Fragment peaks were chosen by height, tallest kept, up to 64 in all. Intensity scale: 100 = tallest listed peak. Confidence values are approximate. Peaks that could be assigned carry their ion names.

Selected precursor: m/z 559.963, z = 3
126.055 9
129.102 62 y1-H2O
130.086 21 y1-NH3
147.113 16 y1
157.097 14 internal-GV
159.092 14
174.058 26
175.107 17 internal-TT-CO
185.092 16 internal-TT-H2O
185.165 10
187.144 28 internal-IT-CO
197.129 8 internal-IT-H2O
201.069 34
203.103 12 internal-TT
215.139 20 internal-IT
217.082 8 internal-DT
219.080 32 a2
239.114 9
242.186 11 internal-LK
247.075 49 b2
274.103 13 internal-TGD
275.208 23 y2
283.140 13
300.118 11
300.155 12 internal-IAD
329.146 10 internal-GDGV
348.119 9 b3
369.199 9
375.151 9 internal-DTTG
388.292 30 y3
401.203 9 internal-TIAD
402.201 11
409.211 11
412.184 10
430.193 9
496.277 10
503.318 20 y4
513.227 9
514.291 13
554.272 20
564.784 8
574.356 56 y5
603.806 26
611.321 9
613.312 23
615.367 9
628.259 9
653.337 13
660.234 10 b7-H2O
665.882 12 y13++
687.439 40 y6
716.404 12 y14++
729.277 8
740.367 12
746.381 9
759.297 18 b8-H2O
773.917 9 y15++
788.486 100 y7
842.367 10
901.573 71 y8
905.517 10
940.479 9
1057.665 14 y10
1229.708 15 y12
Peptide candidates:
1. MDTTGDGVITIADLKK (99%)
Modified residues: none
Calculated monoisotopic mass: 1676.8655 Da
Share of listed intensity explained: 68%
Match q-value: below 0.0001
Precursor neutral mass: 1676.867 Da

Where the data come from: The sample under study is from Nematostella vectensis. Protein digestion was performed with trypsin. Which instrument and fragmentation? Q Exactive and HCD.